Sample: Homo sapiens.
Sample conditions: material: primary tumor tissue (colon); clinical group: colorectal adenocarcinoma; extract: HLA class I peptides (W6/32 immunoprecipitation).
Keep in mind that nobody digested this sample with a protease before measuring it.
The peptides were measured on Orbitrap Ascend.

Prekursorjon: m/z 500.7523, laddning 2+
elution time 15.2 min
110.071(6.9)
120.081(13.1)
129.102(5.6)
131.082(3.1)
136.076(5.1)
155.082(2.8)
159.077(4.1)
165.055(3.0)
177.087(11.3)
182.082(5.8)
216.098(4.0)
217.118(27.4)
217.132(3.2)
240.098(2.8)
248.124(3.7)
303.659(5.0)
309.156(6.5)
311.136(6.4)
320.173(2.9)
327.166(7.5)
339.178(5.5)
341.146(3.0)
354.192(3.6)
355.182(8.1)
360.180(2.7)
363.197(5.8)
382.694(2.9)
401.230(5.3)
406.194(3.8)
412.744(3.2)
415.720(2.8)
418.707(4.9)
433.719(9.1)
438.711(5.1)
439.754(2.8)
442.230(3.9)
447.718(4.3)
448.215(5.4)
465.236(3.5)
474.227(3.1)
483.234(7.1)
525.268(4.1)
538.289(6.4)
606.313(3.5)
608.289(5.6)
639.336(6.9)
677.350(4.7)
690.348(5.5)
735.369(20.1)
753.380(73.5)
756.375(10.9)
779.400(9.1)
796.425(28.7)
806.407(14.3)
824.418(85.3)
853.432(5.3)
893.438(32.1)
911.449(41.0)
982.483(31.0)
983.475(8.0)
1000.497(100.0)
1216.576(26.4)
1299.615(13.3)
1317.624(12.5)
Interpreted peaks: {"parent": 1000.50, "b7": 824.42, "b6": 753.38, "b8": 911.45, "b8-H2O": 893.44, "a7": 796.43, "b6-H2O": 735.37, "b7-H2O": 806.41, "F immonium": 120.08, "y2": 177.09, "y7": 756.38, "b5": 639.34, "H immonium": 110.07, "b4": 538.29, "y8": 853.43, "b3": 401.23, "y8-NH3++": 418.71, "PRHTNA internal": 677.35, "b8-NH3++": 447.72, "y2-H2O": 159.08, "TN internal": 216.10, "y3": 248.12, "PRHTN internal": 606.31, "a2": 217.13, "b5++": 320.17}
First choice: FPRHTNASA
Confidence: firm, 99%
Close rivals: none
Formula: C43H65N15O13 | Monoisotopic mass: 999.4886 Da | Explained intensity: 64% | Bonds covered: 8 of 8 | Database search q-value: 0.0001 | Source protein: Actin-related protein 2/3 complex subunit 2 (ARPC2, O15144) | Protein positions: 228-236 | Observed mass: 999.490 Da | Residues whose order the peaks leave open: none